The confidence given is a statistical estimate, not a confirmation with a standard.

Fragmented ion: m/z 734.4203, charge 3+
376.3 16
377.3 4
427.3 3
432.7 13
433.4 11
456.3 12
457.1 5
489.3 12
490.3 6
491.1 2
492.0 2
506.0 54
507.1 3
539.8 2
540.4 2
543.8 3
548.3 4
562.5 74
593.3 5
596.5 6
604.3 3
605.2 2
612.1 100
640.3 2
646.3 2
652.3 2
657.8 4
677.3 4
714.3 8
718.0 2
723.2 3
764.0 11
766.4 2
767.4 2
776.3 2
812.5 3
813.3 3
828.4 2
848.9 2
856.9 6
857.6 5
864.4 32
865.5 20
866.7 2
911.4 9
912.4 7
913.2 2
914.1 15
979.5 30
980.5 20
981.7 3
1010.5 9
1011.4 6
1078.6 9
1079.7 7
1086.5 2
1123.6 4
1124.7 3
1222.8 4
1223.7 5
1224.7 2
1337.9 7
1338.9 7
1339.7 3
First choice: (tmt)-VDPVDGVVLVDPDYLK(tmt), probability 99%
Calculated mass: 2200.2397 Da
Mass error: -0.3 ppm
Explained intensity: 75%
From protein: Beta-arrestin-2 (ARRB2, P32121)
Location: 35-50
Protein's organism: Homo sapiens
Measured neutral mass: 2200.239 Da
Ion assignments: 612.1 b10++, 562.5 b9++, 506.0 b8++, 864.4 y5, 979.5 y6, 980.5 y6 M+1, 865.5 y5 M+1, 376.3 y1, 432.7 y5++, 456.3 b7++, 489.3 y2, 1078.6 y7, 911.4 b7, 1010.5 b8, 1079.7 y7 M+1, 1011.4 b8 M+1, 856.9 b14++, 596.5 y8++, 1222.8 b10, 377.3 y1 M+1, 1123.6 b9, 812.5 b6, 1124.7 b9 M+1, 652.3 y3, 539.8 y7++, 766.4 b13-H2O++, 640.3 b4

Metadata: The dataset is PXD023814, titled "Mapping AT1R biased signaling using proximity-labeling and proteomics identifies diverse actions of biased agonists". The material is from Homo sapiens. Sample conditions: material: cells (streptavidin-enriched proximity-labeled proteins); genotype: doxycycline-inducible AT1R-APEX overexpression; extract: biotin-streptavidin enrichment; method: TMT multiplexed labeling, Orbitrap. The enzyme used for digestion was trypsin. For these spectra the fragmentation method was CID. Fragment tolerance: 0.5 m/z.